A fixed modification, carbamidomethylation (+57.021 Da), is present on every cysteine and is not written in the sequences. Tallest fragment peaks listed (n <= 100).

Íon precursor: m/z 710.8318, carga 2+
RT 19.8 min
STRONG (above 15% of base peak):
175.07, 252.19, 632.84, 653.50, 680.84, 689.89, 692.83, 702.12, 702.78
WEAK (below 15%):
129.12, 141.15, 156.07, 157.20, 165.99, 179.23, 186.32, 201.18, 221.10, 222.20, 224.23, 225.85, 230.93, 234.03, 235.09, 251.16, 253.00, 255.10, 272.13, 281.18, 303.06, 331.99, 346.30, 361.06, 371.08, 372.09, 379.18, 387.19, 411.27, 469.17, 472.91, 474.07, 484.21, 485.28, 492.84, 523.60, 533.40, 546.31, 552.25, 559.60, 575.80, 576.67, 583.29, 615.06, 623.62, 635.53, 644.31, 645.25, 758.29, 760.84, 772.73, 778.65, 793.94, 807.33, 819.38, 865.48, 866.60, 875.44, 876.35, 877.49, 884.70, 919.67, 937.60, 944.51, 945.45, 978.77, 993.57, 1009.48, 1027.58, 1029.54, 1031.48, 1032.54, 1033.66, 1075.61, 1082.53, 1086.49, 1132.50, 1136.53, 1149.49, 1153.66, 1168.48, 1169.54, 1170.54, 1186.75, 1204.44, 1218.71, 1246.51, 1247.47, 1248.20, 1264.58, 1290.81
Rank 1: DRPDEAGYRGER 95%
Modified residues: none
Monoisotopic mass: 1419.6491 Da
Explained intensity: 34%
Cleavages seen: 4 of 11
Protein match: Methionine synthase (metH, A0QZX6)
Measured neutral mass: 1419.649 Da
Stretches of unproven order: P3-D4, E5-E11
Assignments: 175.07 y1; 1149.49 y10; 653.50 y11++; 272.13 b2; 484.21 b4; 1246.51 b11; 1132.50 y10-NH3; 644.31 y11-H2O++; 255.10 b2-NH3; 1032.54 a9; 702.12 precursor-H2O++; 702.78 precursor-NH3++; 485.28 b4 M+1

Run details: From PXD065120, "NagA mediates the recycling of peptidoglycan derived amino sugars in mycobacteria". The sample analysed here came from Mycolicibacterium smegmatis. Sample conditions: material: whole cells; medium: Middlebrook 7H9; time: mid-exponential phase (OD600 0.8); genotype: nagA deletion mutant. The protease used was trypsin. Instrument: Orbitrap Fusion. Fragment tolerance: 0.5 m/z.